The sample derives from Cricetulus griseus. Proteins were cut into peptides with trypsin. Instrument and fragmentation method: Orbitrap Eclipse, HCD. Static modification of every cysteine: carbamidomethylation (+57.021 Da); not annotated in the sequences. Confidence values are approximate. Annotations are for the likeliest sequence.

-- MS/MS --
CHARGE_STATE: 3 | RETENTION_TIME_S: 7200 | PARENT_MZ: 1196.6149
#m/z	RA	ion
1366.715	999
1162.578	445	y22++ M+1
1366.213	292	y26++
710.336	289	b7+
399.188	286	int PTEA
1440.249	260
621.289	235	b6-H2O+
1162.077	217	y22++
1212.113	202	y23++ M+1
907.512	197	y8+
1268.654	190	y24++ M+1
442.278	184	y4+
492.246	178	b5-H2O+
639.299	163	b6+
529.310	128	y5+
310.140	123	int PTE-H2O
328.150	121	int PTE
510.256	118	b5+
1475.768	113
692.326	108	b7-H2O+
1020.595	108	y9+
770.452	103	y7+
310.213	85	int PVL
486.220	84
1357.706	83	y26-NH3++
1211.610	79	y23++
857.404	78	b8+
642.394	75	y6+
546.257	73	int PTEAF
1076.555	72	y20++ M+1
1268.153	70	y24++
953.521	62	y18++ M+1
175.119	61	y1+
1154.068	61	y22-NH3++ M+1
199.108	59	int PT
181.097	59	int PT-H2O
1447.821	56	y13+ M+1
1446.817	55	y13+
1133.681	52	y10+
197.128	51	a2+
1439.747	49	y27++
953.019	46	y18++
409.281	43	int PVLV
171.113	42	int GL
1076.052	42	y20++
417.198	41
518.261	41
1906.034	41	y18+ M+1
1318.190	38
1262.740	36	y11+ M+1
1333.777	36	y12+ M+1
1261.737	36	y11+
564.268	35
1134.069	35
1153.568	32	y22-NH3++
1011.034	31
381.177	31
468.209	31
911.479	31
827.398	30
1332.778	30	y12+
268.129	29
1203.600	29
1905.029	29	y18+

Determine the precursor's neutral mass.
Take the m/z, subtract 1.00728, multiply what remains by 3, and you get 3586.823 Da.

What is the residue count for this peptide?
34 residues long.

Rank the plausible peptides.
1. (pyro)-QLSPTEAFPVLVGDMDNSGSLNAQIIHQLSPGLR 99%

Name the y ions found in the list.
y1, y4, y5, y6, y7, y8, y9, y10, y11, y12, y13, y18, y20, y22, y23, y24, y26 and y27.

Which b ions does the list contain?
b5, b6, b7 and b8.